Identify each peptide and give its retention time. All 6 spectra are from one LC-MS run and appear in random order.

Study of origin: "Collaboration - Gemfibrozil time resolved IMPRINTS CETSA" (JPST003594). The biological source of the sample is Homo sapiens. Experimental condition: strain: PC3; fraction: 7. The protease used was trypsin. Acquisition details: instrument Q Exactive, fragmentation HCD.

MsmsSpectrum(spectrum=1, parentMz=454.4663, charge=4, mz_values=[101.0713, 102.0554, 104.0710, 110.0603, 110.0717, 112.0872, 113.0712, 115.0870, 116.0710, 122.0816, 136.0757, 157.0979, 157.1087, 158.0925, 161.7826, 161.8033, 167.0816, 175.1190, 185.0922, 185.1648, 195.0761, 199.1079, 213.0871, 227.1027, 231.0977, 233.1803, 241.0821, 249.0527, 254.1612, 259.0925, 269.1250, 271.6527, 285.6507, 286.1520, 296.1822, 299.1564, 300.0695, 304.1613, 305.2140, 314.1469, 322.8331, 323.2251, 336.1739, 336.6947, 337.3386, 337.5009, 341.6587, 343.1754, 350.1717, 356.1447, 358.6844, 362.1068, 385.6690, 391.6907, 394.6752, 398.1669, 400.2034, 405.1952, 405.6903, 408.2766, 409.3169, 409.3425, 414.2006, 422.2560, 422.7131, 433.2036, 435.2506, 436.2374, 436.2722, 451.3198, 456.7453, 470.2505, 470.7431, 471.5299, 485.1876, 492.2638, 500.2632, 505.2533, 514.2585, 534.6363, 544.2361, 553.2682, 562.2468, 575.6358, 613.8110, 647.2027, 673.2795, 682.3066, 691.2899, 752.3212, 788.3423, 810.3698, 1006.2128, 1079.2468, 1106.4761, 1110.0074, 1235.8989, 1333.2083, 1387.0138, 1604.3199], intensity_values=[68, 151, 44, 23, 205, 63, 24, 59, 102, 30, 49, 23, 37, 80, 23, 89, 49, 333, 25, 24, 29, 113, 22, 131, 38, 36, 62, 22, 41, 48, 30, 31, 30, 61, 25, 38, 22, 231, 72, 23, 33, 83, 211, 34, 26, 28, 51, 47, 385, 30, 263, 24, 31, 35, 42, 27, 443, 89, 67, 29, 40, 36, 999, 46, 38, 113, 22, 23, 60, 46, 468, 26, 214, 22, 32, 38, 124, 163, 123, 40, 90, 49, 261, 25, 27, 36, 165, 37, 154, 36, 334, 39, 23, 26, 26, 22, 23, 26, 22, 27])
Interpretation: RRPC(+57.02)EQISPEEEER 0.99
Ion assignments: 175.1190 y_1 | 304.1613 y_2 | 433.2036 y_3 | 562.2468 y_4 | 691.2899 y_5 | 788.3423 y_6 | 394.6752 y_6^2 | 157.1087 b_2^2 | 285.6507 b_4^2 | 350.1717 b_5^2 | 414.2006 b_6^2 | 470.7431 b_7^2 | 514.2585 b_8^2 | 343.1754 b_8^3 | 158.0925 y_1-NH3 | 286.1520 y_2-H2O | 544.2361 y_4-H2O | 673.2795 y_5-H2O | 385.6690 y_6-H2O^2 | 296.1822 b_2-NH3 | 553.2682 b_4-NH3 | 682.3066 b_5-NH3 | 341.6587 b_5-NH3^2 | 810.3698 b_6-NH3 | 405.1952 b_6-H2O^2 | 405.6903 b_6-NH3^2 | 505.2533 b_8-H2O^2 | 157.0979 int. SP-CO | 167.0816 int. SP-H2O | 185.0922 int. SP | 199.1079 int. PE-CO | 227.1027 int. PE | 231.0977 int. EE-CO | 241.0821 int. EE-H2O | 254.1612 int. RP | 259.0925 int. EE | 356.1447 int. PEE | 485.1876 int. PEEE | 101.0713 imm(Q) | 102.0554 imm(E) | 112.0872 imm(R-NH3)
Elution time: 18.5 minutes

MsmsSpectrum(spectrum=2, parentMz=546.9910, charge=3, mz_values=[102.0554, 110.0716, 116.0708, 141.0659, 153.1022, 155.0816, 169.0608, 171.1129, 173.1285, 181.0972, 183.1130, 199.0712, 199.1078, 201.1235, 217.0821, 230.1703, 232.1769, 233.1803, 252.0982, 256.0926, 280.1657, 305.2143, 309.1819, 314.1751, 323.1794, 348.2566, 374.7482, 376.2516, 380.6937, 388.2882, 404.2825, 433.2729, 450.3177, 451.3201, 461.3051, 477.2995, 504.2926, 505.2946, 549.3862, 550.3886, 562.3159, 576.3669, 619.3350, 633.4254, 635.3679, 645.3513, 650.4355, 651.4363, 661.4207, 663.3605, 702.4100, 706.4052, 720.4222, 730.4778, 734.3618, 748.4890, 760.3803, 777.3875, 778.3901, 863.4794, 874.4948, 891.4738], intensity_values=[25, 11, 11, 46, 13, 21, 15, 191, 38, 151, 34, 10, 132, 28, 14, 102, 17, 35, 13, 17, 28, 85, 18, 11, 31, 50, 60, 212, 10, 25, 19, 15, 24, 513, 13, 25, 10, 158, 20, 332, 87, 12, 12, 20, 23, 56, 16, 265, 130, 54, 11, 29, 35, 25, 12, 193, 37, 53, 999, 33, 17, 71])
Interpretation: (+304.21)-AEGTDIPTVK(+304.21) 0.99
Ion assignments: 451.3201 y_1 | 550.3886 y_2 | 651.4363 y_3 | 748.4890 y_4 | 374.7482 y_4^2 | 376.2516 b_1 | 505.2946 b_2 | 562.3159 b_3 | 663.3605 b_4 | 778.3901 b_5 | 891.4738 b_6 | 633.4254 y_3-H2O | 730.4778 y_4-H2O | 645.3513 b_4-H2O | 760.3803 b_5-H2O | 348.2566 a_1 | 477.2995 a_2 | 635.3679 a_4 | 863.4794 a_6 | 171.1129 int. PT-CO | 173.1285 int. TV-CO | 181.0972 int. PT-H2O | 183.1130 int. TV-H2O | 199.0712 int. TD-H2O | 199.1078 int. PT | 201.1235 int. TV | 217.0821 int. TD | 102.0554 imm(E) | 305.2143 intact tag
Elution time: 45.4 minutes

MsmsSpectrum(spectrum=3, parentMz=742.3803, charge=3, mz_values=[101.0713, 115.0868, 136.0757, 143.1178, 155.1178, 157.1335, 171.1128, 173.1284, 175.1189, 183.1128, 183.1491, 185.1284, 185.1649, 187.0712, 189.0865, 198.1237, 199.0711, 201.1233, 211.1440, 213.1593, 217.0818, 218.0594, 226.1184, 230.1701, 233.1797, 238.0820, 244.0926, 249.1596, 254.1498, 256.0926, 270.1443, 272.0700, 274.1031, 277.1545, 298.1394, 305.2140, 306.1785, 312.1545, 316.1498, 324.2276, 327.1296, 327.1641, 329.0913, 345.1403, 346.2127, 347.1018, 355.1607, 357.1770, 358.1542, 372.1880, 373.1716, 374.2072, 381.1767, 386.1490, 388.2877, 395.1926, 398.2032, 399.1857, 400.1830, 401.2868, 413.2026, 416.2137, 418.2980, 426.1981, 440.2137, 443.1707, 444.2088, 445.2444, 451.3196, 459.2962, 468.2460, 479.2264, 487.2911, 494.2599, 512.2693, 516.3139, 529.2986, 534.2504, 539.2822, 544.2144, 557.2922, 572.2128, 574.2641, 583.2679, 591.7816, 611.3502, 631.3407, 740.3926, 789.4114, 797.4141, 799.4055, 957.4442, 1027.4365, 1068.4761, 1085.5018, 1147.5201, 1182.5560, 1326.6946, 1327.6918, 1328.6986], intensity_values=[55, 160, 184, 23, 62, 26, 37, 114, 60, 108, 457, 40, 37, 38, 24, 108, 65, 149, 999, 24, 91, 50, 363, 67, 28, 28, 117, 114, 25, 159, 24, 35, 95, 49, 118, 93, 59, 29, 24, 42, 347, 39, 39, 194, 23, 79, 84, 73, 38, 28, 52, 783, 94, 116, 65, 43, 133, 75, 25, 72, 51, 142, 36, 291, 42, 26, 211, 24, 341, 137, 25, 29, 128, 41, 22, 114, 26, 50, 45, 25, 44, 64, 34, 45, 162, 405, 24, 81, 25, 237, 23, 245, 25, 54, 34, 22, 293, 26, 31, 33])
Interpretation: AGDTVIPLYIPQC(+57.02)GEC(+57.02)K(+304.21) 0.99
Ion assignments: 451.3196 y_1 | 611.3502 y_2 | 306.1785 y_2^2 | 740.3926 y_3 | 797.4141 y_4 | 957.4442 y_5 | 479.2264 y_5^2 | 1085.5018 y_6 | 1182.5560 y_7 | 591.7816 y_7^2 | 244.0926 b_3 | 345.1403 b_4 | 444.2088 b_5 | 557.2922 b_6 | 1068.4761 y_6-NH3 | 534.2504 y_6-H2O^2 | 583.2679 y_7-NH3^2 | 327.1296 b_4-H2O | 426.1981 b_5-H2O | 539.2822 b_6-H2O | 101.0713 a_2 | 416.2137 a_5 | 529.2986 a_6 | 256.0926 int. GDT-H2O | 274.1031 int. GDT | 298.1394 int. DTV-H2O | 316.1498 int. DTV | 324.2276 int. IPL | 329.0913 int. C(+57.02)GE-H2O | 347.1018 int. C(+57.02)GE | 373.1716 int. GDTV | 374.2072 int. PLY | 386.1490 int. PQC(+57.02) | 443.1707 int. PQC(+57.02)G | 487.2911 int. IPLY | 572.2128 int. PQC(+57.02)GE | 136.0757 imm(Y) | 305.2140 intact tag
Elution time: 60.1 minutes

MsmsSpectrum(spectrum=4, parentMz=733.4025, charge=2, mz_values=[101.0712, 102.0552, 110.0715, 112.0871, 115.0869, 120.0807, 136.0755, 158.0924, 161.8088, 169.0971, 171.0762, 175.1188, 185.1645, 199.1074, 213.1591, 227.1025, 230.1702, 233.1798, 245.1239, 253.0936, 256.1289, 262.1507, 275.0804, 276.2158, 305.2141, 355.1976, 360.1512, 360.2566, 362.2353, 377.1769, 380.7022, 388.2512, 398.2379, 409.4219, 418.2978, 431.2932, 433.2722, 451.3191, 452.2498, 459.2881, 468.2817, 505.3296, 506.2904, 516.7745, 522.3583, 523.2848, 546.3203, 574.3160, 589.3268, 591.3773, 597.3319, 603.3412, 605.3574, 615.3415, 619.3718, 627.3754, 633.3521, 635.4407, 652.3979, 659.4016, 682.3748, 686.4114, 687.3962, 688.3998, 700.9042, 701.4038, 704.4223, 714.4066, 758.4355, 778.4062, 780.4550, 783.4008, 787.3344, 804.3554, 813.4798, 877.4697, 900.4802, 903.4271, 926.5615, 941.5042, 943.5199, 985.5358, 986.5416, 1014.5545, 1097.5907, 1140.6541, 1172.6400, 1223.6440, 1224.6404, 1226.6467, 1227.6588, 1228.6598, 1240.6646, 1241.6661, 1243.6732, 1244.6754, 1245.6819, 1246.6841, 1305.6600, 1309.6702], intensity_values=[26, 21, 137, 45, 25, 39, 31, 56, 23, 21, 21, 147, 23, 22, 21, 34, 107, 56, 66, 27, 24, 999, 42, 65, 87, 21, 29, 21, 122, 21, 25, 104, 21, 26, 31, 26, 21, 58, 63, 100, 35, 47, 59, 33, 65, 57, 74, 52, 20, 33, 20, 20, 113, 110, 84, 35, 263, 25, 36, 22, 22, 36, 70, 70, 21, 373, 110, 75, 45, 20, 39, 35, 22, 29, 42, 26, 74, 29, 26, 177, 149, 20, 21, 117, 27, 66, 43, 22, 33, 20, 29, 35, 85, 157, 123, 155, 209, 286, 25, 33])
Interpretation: (+304.21)-M(+15.99)APASVLVDSR 0.99
Ion assignments: 175.1188 y_1 | 262.1507 y_2 | 377.1769 y_3 | 589.3268 y_5 | 688.3998 y_6 | 943.5199 y_9 | 1014.5545 y_10 | 452.2498 b_1 | 523.2848 b_2 | 778.4062 b_5 | 877.4697 b_6 | 158.0924 y_1-NH3 | 245.1239 y_2-NH3 | 360.1512 y_3-NH3 | 459.2881 b_2-CH4SO | 627.3754 b_4-CH4SO | 714.4066 b_5-CH4SO | 813.4798 b_6-CH4SO | 926.5615 b_7-CH4SO | 1140.6541 b_9-CH4SO | 701.4038 p-CH4SO^2 | 256.1289 int. PAS | 355.1976 int. PASV | 468.2817 int. PASVL | 112.0871 imm(R-NH3) | 305.2141 intact tag
Elution time: 42.6 minutes

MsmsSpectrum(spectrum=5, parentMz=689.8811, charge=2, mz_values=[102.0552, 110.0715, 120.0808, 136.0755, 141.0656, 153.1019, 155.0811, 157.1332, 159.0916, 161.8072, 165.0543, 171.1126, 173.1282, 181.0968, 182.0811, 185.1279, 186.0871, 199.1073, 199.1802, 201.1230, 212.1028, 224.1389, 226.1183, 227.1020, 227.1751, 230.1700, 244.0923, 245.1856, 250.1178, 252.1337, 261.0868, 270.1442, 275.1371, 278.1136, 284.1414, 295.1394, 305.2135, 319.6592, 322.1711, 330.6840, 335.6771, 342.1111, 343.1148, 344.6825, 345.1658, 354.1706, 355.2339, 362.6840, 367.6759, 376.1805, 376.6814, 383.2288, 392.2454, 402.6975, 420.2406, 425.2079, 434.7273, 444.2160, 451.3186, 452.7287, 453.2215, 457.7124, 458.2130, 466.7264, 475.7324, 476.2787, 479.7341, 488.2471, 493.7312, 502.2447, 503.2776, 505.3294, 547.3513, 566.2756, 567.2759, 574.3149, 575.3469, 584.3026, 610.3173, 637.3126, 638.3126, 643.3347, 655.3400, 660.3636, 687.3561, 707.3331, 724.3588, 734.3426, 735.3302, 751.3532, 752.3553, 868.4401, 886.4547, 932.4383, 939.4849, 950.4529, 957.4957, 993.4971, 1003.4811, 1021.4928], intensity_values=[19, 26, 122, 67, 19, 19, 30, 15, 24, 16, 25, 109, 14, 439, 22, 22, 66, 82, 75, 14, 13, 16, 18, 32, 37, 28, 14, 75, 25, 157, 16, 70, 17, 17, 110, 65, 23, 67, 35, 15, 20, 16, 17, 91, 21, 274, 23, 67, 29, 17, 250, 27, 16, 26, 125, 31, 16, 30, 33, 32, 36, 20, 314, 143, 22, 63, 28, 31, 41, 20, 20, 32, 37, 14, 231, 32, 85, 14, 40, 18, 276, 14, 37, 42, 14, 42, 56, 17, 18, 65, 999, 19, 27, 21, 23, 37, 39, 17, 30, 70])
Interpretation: (+304.21)-DM(+15.99)ANPTALLL 0.99
Ion assignments: 245.1856 y_2 | 420.2406 b_1 | 567.2759 b_2 | 638.3126 b_3 | 752.3553 b_4 | 950.4529 b_6 | 1021.4928 b_7 | 227.1751 y_2-H2O | 503.2776 b_2-CH4SO | 574.3149 b_3-CH4SO | 734.3426 b_4-H2O | 735.3302 b_4-NH3 | 886.4547 b_6-CH4SO | 932.4383 b_6-H2O | 957.4957 b_7-CH4SO | 1003.4811 b_7-H2O | 392.2454 a_1 | 610.3173 a_3 | 724.3588 a_4 | 993.4971 a_7 | 252.1337 int. PTA-H2O | 270.1442 int. PTA | 383.2288 int. PTAL | 305.2135 intact tag
Elution time: 69.5 minutes

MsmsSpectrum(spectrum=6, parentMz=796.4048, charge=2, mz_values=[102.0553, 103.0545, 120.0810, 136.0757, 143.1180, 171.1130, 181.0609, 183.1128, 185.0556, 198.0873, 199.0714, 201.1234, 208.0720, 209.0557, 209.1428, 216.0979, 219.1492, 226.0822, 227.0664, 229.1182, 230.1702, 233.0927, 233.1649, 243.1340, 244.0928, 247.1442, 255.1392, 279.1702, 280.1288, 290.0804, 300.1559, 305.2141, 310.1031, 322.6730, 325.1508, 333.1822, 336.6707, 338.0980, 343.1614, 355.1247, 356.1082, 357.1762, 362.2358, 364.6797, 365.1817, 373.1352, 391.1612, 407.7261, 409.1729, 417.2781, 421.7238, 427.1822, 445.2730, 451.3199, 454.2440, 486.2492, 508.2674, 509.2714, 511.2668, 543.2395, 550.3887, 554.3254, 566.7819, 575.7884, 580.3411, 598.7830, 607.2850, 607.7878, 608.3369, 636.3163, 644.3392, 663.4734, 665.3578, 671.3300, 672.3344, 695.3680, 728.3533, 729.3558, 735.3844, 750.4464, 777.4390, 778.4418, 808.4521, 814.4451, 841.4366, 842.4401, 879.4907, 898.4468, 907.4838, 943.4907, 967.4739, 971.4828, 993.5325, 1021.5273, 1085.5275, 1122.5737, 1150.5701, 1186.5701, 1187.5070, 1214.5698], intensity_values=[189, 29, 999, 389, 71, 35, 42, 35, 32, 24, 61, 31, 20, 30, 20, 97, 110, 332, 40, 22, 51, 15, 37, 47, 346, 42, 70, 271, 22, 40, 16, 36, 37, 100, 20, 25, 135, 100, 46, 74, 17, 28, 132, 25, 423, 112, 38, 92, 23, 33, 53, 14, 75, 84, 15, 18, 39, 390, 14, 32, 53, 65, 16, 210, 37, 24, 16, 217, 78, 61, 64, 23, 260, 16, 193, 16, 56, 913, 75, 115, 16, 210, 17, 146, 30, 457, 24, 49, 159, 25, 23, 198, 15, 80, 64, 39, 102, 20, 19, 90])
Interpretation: (+304.21)-GM(+15.99)YGIENEVFL 0.99
Ion assignments: 279.1702 y_2 | 362.2358 b_1 | 509.2714 b_2 | 672.3344 b_3 | 729.3558 b_4 | 842.4401 b_5 | 971.4828 b_6 | 1085.5275 b_7 | 1214.5698 b_8 | 445.2730 b_2-CH4SO | 608.3369 b_3-CH4SO | 665.3578 b_4-CH4SO | 778.4418 b_5-CH4SO | 907.4838 b_6-CH4SO | 1021.5273 b_7-CH4SO | 1150.5701 b_8-CH4SO | 644.3392 a_3 | 814.4451 a_5 | 943.4907 a_6 | 1186.5701 a_8 | 143.1180 int. GI-CO | 171.1130 int. GI | 201.1234 int. EV-CO | 216.0979 int. EN-CO | 219.1492 int. VF-CO | 226.0822 int. EN-H2O | 229.1182 int. EV | 243.1340 int. IE | 244.0928 int. EN | 247.1442 int. VF | 300.1559 int. GIE | 325.1508 int. NEV-H2O | 343.1614 int. NEV | 355.1247 int. ENE-H2O | 357.1762 int. IEN | 373.1352 int. ENE | 102.0553 imm(E) | 120.0810 imm(F) | 136.0757 imm(Y) | 305.2141 intact tag
Elution time: 70.4 minutes